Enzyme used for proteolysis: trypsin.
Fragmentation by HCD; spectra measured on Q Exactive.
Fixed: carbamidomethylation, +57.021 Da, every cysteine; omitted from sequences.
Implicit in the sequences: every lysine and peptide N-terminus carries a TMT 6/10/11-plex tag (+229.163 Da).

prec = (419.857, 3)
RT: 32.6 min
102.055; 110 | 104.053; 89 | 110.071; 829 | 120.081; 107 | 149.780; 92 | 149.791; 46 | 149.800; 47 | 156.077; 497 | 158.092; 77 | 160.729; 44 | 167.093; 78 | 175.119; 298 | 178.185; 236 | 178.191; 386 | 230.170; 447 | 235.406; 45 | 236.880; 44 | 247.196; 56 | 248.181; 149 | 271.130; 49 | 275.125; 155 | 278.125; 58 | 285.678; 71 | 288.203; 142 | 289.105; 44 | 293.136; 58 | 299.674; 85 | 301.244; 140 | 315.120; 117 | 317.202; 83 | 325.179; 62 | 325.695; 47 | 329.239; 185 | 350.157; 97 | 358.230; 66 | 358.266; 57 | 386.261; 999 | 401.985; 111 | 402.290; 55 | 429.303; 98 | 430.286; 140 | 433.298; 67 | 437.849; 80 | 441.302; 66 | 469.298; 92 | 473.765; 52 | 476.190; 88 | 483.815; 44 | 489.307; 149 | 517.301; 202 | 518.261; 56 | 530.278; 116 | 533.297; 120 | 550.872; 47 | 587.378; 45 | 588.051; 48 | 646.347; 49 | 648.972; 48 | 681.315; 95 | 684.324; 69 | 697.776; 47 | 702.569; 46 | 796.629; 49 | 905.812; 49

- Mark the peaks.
  y1 156.077, y2 293.136, y3 350.157, b1 329.239, b2 386.261, b3 517.301, b4 646.347, y2-H2O 275.125, a1 301.244, a2 358.266, a3 489.307, immonium E 102.055, immonium M 104.053, immonium H 110.071, tag ion 230.170

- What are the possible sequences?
  VGMEDM[+15.9949]GHH, fairly high, 85% or VGM[+15.9949]EDMGHH, very low, 15%
These differ only in where the modification sits.